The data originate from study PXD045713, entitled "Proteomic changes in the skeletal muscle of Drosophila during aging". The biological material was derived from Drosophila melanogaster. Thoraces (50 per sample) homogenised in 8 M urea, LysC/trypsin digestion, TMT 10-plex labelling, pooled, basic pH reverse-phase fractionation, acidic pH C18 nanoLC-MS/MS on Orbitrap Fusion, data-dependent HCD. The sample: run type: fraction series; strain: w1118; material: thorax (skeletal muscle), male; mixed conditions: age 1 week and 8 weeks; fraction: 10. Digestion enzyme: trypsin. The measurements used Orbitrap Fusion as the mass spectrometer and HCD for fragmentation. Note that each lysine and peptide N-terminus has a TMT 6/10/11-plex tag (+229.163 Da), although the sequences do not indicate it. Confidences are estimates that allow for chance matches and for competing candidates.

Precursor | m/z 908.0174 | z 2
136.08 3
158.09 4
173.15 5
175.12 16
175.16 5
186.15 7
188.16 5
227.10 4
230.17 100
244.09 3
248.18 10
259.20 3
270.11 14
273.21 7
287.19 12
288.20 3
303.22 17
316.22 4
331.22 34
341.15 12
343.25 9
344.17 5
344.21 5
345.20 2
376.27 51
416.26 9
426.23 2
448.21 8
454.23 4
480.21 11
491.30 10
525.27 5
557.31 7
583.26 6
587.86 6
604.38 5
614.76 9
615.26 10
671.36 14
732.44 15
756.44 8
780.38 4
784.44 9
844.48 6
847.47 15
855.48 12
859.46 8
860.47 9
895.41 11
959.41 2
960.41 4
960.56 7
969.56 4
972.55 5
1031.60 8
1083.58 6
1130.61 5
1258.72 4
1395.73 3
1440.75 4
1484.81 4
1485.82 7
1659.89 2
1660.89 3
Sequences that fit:
1. TPENIAIDQLDK (prob. 99%)
PTMs: only the fixed ones
Chemical formula: C74[13C]8H137N17[15N]2O26
Error: +0.6 ppm
Explained intensity: 58%
Neutral mass: 1814.020 Da
Order taken from the database: P2-E3
Matched peaks:
230.17: cleaved tag
303.22: a1
331.22: b1
341.15: internal-PEN
376.27: y1
454.23: internal-PENI
491.30: y2
525.27: internal-PENIA
557.31: b3
604.38: y3
671.36: b4
732.44: y4
756.44: a5
784.44: b5
847.47: y5
855.48: b6
960.56: y6
1031.60: y7
1083.58: b8
1258.72: y9
1484.81: y11
1485.82: y11 M+1